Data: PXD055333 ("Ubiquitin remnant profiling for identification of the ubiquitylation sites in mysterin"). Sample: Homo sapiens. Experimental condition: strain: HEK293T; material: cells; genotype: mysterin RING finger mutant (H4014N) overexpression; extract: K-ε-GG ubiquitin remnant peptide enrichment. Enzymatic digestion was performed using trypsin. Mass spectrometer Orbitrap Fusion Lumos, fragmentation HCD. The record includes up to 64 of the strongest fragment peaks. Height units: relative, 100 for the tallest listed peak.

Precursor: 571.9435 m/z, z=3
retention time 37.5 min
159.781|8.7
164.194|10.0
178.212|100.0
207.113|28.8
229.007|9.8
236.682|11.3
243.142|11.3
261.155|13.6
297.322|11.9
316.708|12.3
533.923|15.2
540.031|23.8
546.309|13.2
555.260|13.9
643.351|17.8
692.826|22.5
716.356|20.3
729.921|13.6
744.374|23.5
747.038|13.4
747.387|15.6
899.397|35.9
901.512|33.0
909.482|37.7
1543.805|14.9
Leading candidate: SK[+114.0429]DASLVTNEDHQR [0.90]
Modifications: a diglycine remnant of ubiquitin on K2 | Chemical formula: C68H112N24O28 | Precursor error: +0.5 ppm | Cleavages seen: 4 of 13 | Protein: Centromere protein F (CENPF, P49454) | Location: 769-782 | Protein's organism: Homo sapiens | Neutral mass: 1712.809 Da | Residues whose order the peaks leave open: S1-K2, D3-L6, T8-E10, D11-R14
Marked peaks:
y4 555.26
y12++ 692.83
b6 716.36
y7 899.40